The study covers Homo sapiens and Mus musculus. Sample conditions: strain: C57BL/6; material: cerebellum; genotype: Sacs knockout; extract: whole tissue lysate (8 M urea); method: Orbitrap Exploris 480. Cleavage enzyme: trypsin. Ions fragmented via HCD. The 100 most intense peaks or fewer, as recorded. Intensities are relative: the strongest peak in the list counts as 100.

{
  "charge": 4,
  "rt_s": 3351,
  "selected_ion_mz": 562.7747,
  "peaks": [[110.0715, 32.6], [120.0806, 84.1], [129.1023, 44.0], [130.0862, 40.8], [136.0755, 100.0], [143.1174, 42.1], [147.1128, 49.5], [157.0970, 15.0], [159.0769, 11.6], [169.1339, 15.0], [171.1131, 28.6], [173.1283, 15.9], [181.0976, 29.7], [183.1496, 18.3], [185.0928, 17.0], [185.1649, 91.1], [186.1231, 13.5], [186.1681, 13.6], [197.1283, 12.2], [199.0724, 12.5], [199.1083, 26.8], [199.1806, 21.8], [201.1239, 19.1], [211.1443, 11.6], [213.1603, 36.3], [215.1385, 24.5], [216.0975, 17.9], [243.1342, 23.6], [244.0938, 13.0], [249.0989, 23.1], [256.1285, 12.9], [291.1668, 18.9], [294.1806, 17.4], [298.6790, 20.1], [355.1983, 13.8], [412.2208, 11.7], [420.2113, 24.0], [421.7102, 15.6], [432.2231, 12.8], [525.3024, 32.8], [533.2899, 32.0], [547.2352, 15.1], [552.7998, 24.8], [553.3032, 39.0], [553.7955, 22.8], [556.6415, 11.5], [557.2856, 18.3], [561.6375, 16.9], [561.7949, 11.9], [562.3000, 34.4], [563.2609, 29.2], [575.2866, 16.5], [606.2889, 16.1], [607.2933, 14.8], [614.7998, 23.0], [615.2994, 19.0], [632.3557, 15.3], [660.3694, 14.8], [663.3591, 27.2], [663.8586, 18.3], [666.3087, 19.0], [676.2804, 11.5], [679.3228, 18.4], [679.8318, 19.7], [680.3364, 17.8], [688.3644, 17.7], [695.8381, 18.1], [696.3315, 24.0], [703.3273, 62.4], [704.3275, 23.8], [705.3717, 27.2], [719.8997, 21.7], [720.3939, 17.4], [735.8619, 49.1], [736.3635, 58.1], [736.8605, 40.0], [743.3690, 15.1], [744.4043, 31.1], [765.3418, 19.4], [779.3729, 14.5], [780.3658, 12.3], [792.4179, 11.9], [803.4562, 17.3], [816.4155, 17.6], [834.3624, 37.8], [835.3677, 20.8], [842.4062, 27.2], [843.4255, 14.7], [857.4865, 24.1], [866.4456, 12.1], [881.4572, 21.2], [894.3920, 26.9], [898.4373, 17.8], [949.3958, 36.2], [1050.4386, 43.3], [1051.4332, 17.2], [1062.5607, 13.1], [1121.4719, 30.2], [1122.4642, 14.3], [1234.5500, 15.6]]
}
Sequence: IPSAVGYQPTLATDMGT(-h2o)MQER
ID confidence: 80%
Labelled peaks: [(136.0755, "imm Y"), (183.1496, "a2"), (211.1443, "b2"), (256.1285, "int. PSA"), (355.1983, "int. PSAV"), (412.2208, "int. PSAVG"), (432.2231, "y3"), (525.3024, "b6"), (575.2866, "int. PSAVGY"), (660.3694, "a7"), (688.3644, "b7"), (703.3273, "y6"), (704.3275, "y6 iso1"), (816.4155, "b8"), (834.3624, "y7"), (835.3677, "y7 iso1"), (949.3958, "y8"), (1050.4386, "y9"), (1051.4332, "y9 iso1"), (1121.4719, "y10"), (1234.5500, "y11")]